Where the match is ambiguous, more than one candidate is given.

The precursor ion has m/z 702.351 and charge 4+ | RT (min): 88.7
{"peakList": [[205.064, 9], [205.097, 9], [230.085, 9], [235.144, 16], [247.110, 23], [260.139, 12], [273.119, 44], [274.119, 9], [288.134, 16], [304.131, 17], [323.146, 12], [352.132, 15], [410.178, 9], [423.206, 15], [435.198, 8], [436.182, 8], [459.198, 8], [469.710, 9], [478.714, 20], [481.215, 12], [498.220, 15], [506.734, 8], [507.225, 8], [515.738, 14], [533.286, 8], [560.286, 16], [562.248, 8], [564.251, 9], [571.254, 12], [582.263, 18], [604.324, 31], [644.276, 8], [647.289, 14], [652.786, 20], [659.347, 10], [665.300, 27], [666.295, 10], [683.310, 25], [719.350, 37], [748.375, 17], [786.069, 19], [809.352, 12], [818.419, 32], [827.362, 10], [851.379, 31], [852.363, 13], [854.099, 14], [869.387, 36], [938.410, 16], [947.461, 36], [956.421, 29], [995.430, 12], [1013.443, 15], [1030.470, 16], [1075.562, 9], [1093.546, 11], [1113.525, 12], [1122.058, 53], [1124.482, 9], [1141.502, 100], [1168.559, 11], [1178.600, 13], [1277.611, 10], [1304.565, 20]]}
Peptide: no peptide assigned

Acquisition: Protease used: trypsin. The spectra come from Q Exactive HF, and fragmentation was by HCD.